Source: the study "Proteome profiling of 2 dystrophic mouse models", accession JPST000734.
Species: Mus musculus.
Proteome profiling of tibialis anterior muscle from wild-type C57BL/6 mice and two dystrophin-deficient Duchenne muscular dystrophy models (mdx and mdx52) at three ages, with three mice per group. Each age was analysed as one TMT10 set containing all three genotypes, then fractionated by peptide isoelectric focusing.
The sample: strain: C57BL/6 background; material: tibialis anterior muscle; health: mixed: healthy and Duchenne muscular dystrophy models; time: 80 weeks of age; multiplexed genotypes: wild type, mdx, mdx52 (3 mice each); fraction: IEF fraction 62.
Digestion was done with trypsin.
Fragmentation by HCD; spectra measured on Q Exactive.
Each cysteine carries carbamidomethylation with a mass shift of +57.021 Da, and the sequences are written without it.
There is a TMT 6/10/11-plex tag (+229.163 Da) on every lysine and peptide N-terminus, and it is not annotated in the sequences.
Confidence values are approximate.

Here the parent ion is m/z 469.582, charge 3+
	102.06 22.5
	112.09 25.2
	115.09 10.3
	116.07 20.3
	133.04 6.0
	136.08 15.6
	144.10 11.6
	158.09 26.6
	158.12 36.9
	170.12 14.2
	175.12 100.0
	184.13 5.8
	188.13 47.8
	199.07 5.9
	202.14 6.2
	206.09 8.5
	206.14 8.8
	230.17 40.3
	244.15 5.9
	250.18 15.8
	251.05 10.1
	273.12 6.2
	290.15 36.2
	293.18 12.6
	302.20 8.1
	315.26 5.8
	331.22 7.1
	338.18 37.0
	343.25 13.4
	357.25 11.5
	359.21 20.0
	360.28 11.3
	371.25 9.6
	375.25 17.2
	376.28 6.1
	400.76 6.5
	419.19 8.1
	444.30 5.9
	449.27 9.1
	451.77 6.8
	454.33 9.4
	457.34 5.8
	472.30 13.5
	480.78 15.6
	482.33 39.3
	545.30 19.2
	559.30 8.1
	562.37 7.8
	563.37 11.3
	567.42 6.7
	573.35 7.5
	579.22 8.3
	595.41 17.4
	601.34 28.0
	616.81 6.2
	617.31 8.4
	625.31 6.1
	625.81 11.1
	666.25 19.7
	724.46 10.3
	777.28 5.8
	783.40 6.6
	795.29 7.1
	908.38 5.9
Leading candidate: LRLESCEDR (confidence 99%)
Monoisotopic mass: 1405.7187 Da
Cleavages seen: 8 of 8
Protein's organism: Mus musculus
Precursor neutral mass: 1405.724 Da
Stretches of unproven order: none
Explained peaks:
immonium E 102.06
immonium R-NH3 112.09
immonium C(cam) 133.04
y1-NH3 158.09
y1 175.12
intact tag 230.17
b2++ 250.18
y2-NH3 273.12
y2 290.15
a1 315.26
b1 343.25
b4++ 371.25
y3 419.19
b2-NH3 482.33
b7++ 559.30
y4 579.22
b3-NH3 595.41
b8++ 616.81
b8++ isotope 617.31
y5 666.25
b4-NH3 724.46
y6-H2O 777.28
y6 795.29
y7 908.38